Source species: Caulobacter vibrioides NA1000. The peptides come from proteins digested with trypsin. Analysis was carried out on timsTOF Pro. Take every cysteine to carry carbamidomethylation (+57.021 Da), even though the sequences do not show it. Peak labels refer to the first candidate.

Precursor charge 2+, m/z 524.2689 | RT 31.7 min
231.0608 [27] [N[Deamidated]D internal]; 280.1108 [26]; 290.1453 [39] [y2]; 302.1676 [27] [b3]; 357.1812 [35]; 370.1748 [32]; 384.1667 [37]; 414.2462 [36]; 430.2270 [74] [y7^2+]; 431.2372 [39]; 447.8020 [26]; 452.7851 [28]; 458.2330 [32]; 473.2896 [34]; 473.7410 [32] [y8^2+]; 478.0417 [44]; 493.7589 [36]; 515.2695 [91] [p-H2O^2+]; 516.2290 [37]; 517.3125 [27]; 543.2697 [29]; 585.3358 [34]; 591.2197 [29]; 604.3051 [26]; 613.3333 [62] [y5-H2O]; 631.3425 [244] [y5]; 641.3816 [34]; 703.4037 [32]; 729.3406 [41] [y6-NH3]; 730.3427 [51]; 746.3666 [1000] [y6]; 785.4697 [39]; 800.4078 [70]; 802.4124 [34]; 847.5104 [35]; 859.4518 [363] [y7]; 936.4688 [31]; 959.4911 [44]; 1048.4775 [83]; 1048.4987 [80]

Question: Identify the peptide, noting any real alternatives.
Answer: TSIN[Deamidated]DLLRD
Reliability: 99%

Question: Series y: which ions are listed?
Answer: y2, y5, y6, y7 and y8.

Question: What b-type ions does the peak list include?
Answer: b3.

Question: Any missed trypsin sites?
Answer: Cleavage was missed after R8, for a total of 1.